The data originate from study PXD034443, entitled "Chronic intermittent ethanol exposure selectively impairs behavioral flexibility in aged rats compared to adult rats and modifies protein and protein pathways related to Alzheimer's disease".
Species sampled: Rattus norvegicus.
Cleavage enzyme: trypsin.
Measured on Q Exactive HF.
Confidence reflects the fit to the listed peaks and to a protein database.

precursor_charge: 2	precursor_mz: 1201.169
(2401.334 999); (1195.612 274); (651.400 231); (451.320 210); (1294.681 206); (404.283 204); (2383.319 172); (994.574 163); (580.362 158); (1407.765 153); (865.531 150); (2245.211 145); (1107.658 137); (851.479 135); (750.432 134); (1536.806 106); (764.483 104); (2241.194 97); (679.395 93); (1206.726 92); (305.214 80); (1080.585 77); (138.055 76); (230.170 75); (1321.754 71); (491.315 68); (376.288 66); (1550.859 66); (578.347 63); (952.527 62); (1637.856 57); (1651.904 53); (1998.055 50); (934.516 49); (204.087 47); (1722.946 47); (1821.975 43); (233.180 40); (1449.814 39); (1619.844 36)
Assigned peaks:
- 305.214: intact tag
- 376.288: a(1)
- 404.283: b(1)
- 451.320: y(1)
- 491.315: b(2)
- 578.347: b(3)
- 580.362: y(2)
- 651.400: y(3)
- 679.395: b(4)
- 750.432: b(5)
- 764.483: y(4)
- 851.479: b(6)
- 865.531: y(5)
- 934.516: b(7)-H2O
- 952.527: b(7)
- 994.574: y(6)
- 1080.585: b(8)
- 1107.658: y(7)
- 1195.612: b(9)
- 1206.726: y(8)
- 1294.681: b(10)
- 1321.754: y(9)
- 1407.765: b(11)
- 1449.814: y(10)
- 1536.806: b(12)
- 1550.859: y(11)
- 1619.844: b(13)-H2O
- 1637.856: b(13)
- 1651.904: y(12)
- 1722.946: y(13)
- 1821.975: b(15)
- 1998.055: y(16)
- 2401.334: parent
Candidates, best first:
* [TMTpro]-VSSTATTQDVIETLAEK[TMTpro]	0.99
Elemental formula: C91[13C]14H179N21[15N]4O37
Bonds covered: 16 of 16
Observed mass: 2400.323 Da
Order taken from the database: none